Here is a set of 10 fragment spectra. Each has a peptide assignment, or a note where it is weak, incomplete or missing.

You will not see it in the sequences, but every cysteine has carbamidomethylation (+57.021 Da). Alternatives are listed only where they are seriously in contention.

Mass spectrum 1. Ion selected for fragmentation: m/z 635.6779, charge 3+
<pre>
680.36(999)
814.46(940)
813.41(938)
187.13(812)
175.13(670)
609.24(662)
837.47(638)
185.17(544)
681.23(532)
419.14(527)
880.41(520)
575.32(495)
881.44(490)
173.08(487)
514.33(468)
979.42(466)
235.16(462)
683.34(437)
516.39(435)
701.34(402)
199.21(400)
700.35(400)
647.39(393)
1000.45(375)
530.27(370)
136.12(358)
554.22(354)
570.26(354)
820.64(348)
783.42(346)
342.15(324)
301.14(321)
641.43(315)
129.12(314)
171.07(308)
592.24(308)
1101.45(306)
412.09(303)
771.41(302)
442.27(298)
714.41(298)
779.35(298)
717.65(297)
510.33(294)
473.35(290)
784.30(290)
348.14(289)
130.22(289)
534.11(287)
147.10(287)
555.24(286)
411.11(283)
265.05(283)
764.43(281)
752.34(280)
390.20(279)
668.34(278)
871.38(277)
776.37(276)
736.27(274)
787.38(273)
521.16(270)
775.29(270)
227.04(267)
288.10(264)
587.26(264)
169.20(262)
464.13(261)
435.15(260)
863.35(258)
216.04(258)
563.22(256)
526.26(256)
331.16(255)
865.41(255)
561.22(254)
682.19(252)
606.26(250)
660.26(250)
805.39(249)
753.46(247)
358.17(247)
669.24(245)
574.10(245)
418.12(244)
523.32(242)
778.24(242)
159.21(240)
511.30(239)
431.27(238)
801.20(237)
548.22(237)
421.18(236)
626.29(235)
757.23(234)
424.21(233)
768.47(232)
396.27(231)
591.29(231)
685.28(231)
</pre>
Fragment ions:
147.10: y_1 +K
348.14: y_3 +NS
435.15: y_4 +S
609.24: y_6 +SS
680.36: y_7 +A
880.41: y_9 +SL
979.42: y_10 +V
700.35: b_6
813.41: b_7 +I
779.35: b_15^2
129.12: y_1-H2O
331.16: y_3-NH3
418.12: y_4-NH3
591.29: y_6-H2O
776.37: y_8-NH3
863.35: y_9-NH3
554.22: b_5-H2O
199.21: a_2
683.34: b_13-H2O^2 or b_6-NH3
775.29: y_15^2 or y_8-H2O
681.23: y_7+i
Match: LLEESQILVSLASSSNSK
Match confidence: 0.99
Not ruled out: none in contention

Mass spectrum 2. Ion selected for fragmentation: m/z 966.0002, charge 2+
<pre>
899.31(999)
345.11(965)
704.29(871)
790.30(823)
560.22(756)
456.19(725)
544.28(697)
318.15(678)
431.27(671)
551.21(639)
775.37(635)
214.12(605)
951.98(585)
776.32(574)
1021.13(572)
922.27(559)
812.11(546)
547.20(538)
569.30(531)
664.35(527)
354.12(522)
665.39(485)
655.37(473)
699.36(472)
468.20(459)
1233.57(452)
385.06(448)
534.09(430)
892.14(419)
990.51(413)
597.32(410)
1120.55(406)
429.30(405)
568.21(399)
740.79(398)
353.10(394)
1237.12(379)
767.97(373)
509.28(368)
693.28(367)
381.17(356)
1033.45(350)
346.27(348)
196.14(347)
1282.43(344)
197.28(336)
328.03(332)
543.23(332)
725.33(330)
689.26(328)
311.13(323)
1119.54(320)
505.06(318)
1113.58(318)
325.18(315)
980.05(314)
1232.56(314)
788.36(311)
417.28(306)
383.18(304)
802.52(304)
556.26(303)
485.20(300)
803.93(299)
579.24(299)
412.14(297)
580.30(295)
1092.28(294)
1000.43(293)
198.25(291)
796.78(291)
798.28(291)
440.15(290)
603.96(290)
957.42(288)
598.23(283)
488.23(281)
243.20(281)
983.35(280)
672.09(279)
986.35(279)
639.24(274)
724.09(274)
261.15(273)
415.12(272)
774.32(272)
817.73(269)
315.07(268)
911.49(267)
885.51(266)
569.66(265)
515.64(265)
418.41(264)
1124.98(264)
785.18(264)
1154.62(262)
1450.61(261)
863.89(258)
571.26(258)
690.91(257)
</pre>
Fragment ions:
261.15: y_2 +NK
318.15: y_3 +G
431.27: y_4 +I
544.28: y_5 +L
704.29: y_6 +C
775.37: y_7 +A
990.51: y_9 +SQ
1119.54: y_10 +E
560.22: y_10^2
1232.56: y_11 +I
724.09: y_13^2 +TL
485.20: b_5
699.36: b_7 +TL
243.20: y_2-H2O
885.51: y_8-H2O
353.10: b_3-H2O
354.12: b_3-NH3
468.20: b_5-NH3
568.21: b_6-H2O
214.12: a_2
Match: QIEGGTLIESQACLIGNK
Match confidence: 0.99
Not ruled out: none in contention

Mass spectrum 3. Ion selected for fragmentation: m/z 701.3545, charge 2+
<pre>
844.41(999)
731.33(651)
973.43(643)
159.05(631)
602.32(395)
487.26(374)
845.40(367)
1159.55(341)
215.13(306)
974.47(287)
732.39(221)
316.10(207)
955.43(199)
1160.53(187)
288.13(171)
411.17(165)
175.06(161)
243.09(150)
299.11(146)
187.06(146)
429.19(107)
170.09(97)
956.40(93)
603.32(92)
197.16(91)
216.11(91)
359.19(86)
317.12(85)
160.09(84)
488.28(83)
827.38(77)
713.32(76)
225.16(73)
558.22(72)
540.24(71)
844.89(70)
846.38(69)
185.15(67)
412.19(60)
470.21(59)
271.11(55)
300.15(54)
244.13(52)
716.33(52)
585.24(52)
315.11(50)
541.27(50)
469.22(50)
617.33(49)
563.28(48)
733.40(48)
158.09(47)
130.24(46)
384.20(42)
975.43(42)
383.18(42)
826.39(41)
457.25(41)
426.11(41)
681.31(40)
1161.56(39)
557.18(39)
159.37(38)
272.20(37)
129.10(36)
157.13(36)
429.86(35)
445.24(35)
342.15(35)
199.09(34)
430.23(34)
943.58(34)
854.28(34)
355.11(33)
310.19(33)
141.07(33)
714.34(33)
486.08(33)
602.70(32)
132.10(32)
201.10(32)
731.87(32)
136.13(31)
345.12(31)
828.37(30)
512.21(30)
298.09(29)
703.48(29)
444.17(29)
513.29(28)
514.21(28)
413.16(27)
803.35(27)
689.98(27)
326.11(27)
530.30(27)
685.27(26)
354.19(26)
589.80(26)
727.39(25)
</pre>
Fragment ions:
175.06: y_1 +R
288.13: y_2 +L
359.19: y_3 +A
487.26: y_4 +Q
602.32: y_5 +D
731.33: y_6 +E
844.41: y_7 +L
973.43: y_8 +E
1159.55: y_9 +W
243.09: b_2 +EL
429.19: b_3 +W
558.22: b_4 +E
157.13: y_1-H2O
158.09: y_1-NH3
271.11: y_2-NH3
342.15: y_3-NH3
469.22: y_4-H2O
470.21: y_4-NH3
585.24: y_5-NH3
713.32: y_6-H2O
826.39: y_7-H2O
827.38: y_7-NH3
955.43: y_8-H2O
225.16: b_2-H2O
411.17: b_3-H2O
540.24: b_4-H2O
215.13: a_2
530.30: a_4
159.05: imm. W
488.28: y_4+i
828.37: y_7-NH3+i
974.47: y_8+i
1160.53: y_9+i
Match: ELWELEDQALR
Match confidence: 0.99
Not ruled out: none in contention

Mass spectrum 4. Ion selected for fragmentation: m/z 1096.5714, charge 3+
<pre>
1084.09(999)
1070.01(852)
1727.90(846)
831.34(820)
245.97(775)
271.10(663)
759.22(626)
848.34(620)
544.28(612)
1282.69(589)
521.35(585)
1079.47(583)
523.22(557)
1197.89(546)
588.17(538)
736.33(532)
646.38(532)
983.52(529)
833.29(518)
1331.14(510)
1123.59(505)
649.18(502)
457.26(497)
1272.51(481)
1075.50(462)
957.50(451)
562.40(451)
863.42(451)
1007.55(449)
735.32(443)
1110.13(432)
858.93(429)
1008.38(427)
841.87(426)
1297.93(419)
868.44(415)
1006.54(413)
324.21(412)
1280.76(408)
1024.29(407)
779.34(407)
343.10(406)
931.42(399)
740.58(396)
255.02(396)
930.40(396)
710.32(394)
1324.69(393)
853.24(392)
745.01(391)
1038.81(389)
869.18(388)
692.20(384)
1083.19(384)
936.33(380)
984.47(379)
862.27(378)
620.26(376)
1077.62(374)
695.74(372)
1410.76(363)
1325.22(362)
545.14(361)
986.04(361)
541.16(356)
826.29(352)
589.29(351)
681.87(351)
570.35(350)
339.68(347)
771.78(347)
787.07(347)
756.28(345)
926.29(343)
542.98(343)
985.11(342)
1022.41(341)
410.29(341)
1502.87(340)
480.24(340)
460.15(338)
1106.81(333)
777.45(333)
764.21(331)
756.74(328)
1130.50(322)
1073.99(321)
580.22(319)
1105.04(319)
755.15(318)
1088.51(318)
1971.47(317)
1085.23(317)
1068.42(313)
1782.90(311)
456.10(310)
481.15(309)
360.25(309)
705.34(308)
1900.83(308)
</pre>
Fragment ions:
457.26: y_4
570.35: y_5 +I
868.44: y_8 +LGQ
983.52: y_9 +D
1280.76: y_12 +ALL
1727.90: y_16
985.11: y_19^2 +AGL
1083.19: y_21^2 +PV
779.34: y_23^3 +AV
245.97: b_2 +NM
360.25: b_3 +N
523.22: b_4 +Y
1024.29: b_9
831.34: b_16^2
984.47: y_9+i
Match: NMNYCQAAAVPVAGLTAFQALLDLGQIRPGK
Match confidence: 0.90
Not ruled out: none in contention

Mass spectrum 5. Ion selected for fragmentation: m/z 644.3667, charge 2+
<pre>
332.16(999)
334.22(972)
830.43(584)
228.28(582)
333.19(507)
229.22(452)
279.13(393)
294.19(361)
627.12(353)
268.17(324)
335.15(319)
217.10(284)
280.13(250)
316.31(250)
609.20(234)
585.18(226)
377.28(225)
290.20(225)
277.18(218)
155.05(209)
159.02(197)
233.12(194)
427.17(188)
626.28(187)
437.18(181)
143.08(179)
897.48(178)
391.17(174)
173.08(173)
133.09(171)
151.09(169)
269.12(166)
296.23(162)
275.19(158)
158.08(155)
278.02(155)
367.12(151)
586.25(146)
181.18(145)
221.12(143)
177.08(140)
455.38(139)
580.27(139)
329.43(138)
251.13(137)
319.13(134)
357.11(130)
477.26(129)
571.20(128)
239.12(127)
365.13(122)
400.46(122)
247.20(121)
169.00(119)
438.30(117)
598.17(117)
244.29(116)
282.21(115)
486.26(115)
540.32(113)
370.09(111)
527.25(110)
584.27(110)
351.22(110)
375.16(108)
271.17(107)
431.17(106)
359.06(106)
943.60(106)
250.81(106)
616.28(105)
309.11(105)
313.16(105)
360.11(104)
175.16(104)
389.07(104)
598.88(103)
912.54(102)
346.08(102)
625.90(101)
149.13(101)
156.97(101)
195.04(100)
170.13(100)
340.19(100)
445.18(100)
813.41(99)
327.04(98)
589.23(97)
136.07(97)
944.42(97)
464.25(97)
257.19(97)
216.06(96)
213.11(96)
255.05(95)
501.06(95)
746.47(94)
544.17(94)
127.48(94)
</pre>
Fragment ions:
332.16: y_3 +QGK
830.43: y_8
Match: EVTKINISAQGK
Match confidence: 0.60
Not ruled out: ITNEINSLKQK [0.20]
More than one sequence is compatible with the scan.

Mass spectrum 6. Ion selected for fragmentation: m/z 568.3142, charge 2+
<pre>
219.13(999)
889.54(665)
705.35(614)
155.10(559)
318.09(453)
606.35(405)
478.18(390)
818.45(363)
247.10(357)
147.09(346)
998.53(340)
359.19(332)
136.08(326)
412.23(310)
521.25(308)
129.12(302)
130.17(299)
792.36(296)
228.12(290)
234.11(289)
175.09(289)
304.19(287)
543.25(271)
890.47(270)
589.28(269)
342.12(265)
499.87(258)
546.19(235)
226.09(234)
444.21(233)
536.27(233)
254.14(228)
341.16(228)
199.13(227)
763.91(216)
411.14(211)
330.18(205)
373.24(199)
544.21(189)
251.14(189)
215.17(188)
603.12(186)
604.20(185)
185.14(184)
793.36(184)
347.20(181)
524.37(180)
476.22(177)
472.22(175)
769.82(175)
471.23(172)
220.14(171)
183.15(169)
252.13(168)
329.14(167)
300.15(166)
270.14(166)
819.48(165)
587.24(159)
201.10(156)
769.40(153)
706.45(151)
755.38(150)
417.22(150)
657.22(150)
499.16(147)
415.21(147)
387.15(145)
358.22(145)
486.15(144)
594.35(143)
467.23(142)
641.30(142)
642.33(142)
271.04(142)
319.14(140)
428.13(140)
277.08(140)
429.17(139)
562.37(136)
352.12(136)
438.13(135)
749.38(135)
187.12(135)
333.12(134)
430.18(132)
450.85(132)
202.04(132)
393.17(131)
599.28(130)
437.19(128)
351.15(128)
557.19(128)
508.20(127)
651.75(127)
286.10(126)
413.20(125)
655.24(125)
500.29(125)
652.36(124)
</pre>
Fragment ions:
147.09: y_1 +K
234.11: y_2 +S
347.20: y_3 +L
478.18: y_4 +M
606.35: y_5 +Q
705.35: y_6 +V
818.45: y_7 +I
889.54: y_8 +A
247.10: b_2 +M(ox)V
318.09: b_3 +A
129.12: y_1-H2O
330.18: y_3-NH3
589.28: y_5-NH3
300.15: b_3-H2O
641.30: b_6-NH3
219.13: a_2
706.45: y_6+i
819.48: y_7+i
890.47: y_8+i
Match: M(ox)VAIVQMLSK
Match confidence: 0.99
Not ruled out: none in contention

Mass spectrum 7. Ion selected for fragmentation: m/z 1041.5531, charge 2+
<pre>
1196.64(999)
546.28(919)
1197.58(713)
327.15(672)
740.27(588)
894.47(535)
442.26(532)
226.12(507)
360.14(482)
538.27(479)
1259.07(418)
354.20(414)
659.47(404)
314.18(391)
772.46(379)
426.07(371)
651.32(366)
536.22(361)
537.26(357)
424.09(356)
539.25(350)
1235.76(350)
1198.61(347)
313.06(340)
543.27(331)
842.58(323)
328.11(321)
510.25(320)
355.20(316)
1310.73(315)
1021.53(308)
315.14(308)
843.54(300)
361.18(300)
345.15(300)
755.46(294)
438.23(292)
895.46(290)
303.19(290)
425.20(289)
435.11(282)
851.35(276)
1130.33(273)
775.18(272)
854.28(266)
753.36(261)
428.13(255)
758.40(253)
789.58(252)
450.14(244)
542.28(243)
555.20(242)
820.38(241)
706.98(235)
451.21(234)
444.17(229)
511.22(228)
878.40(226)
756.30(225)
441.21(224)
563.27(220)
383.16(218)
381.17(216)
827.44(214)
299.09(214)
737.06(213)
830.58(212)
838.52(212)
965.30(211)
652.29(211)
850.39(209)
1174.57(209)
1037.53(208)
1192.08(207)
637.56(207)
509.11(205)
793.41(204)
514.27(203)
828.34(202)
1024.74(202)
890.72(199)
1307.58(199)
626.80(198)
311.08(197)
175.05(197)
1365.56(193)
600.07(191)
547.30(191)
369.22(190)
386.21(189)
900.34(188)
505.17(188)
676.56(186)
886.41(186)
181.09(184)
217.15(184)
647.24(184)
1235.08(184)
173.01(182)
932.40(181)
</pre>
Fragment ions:
303.19: y_3 +VGK
360.14: y_4 +G
546.28: y_5 +W
659.47: y_6 +L
772.46: y_7 +L
843.54: y_8 +A
1196.64: y_11 +PQQ
217.15: b_2 +ES
758.40: b_8
886.41: b_9 +Q
1310.73: b_13
442.26: b_5-H2O
555.20: b_6-H2O
740.27: b_8-H2O
345.15: a_4
755.46: y_7-NH3 or y_14^2
547.30: y_5+i
1197.58: y_11+i
Match: ESGVSINAQPQQALLWGVGK
Match confidence: 0.99
Not ruled out: none in contention

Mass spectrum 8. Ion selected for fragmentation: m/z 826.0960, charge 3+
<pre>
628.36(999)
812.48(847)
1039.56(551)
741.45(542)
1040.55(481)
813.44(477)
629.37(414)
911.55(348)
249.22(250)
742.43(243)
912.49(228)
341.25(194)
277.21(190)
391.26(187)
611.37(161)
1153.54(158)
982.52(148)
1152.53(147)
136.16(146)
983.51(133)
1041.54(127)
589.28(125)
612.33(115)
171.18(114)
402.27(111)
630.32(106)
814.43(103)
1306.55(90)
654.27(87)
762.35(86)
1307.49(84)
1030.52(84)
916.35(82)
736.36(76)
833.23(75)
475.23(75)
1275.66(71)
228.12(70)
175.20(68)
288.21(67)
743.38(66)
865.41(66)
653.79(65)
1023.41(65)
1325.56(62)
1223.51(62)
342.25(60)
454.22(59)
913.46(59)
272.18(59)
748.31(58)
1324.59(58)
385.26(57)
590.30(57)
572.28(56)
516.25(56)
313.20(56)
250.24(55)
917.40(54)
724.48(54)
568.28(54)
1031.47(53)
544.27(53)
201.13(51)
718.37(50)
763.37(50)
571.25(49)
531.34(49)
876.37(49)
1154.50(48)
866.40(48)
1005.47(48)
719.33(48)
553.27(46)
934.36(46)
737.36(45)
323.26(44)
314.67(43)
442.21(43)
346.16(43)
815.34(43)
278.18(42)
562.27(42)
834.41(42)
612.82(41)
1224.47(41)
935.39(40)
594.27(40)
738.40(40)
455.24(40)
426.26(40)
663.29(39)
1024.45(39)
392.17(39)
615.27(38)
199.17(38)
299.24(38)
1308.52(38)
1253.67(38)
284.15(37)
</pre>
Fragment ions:
175.20: y_1 +R
288.21: y_2 +L
402.27: y_3 +N
531.34: y_4 +E
628.36: y_5 +P
741.45: y_6 +L
812.48: y_7 +A
911.55: y_8 +V
982.52: y_9 +A
1039.56: y_10 +G
1253.67: y_12 +TL
277.21: b_2 +YI
391.26: b_3 +N
589.28: b_5 +PT
736.36: b_6 +F
865.41: b_7 +E
1023.41: b_9 +SA
1152.53: b_10 +E
1223.51: b_11 +A
1324.59: b_12 +T
385.26: y_3-NH3
611.37: y_5-NH3
572.28: b_5-NH3
1005.47: b_9-H2O
1306.55: b_12-H2O
249.22: a_2
136.16: imm. Y
392.17: b_3+i
590.30: b_5+i
629.37: y_5+i
737.36: b_6+i
742.43: y_6+i
813.44: y_7+i
912.49: y_8+i
1024.45: b_9+i
1224.47: b_11+i
1307.49: b_12-H2O+i
Match: YINPTFESAEATLGAVALPENLR
Match confidence: 0.99
Not ruled out: none in contention

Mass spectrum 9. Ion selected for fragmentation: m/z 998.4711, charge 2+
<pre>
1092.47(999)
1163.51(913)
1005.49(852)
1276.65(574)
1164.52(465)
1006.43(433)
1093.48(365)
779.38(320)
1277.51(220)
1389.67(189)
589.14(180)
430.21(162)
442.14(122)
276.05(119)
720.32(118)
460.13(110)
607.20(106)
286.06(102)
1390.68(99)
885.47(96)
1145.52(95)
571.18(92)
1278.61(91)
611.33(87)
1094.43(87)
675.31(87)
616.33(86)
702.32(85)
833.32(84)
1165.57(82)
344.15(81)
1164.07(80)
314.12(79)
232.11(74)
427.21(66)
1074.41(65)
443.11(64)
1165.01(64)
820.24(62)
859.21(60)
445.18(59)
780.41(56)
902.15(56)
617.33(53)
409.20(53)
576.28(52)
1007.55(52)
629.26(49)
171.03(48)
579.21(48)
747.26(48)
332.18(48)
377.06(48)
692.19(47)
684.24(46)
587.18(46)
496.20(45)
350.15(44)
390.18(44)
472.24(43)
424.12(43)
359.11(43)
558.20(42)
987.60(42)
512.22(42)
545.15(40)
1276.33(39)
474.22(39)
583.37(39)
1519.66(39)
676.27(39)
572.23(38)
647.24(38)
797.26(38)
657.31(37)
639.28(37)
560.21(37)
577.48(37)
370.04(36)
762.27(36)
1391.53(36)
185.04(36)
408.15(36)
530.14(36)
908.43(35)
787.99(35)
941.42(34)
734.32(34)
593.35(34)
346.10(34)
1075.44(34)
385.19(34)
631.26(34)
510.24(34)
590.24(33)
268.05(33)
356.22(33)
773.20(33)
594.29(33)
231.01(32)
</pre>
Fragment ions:
232.11: y_2 +GR
430.21: y_4 +VV
616.33: y_6 +GE
779.38: y_7 +Y
908.43: y_8 +E
1005.49: y_9 +P
1092.47: y_10 +S
1163.51: y_11 +A
1276.65: y_12 +L
1389.67: y_13 +L
276.05: b_2 +DC
377.06: b_3 +T
607.20: b_5 +TE
720.32: b_6 +L
833.32: b_7 +L
314.12: y_3-NH3
762.27: y_7-NH3
1074.41: y_10-H2O
1145.52: y_11-H2O
359.11: b_3-H2O
460.13: b_4-H2O
589.14: b_5-H2O
702.32: b_6-H2O
579.21: a_5
692.19: a_6
590.24: b_5-H2O+i
780.41: y_7+i
1006.43: y_9+i
1093.48: y_10+i
1277.51: y_12+i
1390.68: y_13+i
Match: DCTTELLASPEYGEVVGR
Match confidence: 0.99
Not ruled out: none in contention

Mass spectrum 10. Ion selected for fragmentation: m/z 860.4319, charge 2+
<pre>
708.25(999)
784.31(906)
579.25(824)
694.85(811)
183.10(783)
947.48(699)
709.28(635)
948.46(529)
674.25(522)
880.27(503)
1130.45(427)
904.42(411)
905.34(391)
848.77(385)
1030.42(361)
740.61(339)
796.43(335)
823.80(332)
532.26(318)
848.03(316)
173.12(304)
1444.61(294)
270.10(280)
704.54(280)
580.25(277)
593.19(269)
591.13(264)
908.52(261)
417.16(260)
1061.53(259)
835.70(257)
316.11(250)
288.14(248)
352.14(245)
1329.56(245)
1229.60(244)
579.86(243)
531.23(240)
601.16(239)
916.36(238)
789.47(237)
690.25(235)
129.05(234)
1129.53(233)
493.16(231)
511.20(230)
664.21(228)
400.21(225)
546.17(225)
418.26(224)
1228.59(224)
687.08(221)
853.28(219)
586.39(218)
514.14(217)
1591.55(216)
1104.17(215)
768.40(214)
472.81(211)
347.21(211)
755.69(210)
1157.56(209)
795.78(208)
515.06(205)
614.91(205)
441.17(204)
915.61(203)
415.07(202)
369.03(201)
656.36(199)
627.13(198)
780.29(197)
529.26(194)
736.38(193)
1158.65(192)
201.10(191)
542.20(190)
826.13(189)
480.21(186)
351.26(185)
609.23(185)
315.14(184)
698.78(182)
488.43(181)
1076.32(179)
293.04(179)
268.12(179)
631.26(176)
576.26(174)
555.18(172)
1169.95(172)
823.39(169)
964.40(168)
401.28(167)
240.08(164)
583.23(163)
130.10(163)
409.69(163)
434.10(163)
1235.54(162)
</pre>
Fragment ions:
915.61: y_7
1030.42: y_8 +D
1129.53: y_9 +V
1228.59: y_10 +V
614.91: y_10^2
1444.61: y_12 +SE
796.43: y_13^2 +F
591.13: b_5
690.25: b_6 +V
583.23: y_4-NH3
768.40: y_6-H2O
916.36: b_8-H2O
Match: KFSEVVDESVYVYR
Match confidence: 0.90
Not ruled out: none in contention

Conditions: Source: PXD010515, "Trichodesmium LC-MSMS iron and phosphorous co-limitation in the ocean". Biological source: Trichodesmium erythraeum IMS101. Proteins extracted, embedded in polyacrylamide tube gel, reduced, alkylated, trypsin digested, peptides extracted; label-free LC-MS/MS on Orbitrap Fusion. Sample conditions: strain: IMS101. The enzyme used for digestion was trypsin. Analysis was carried out on Orbitrap Fusion. Low-resolution MS/MS; allow 0.5 m/z on fragment masses.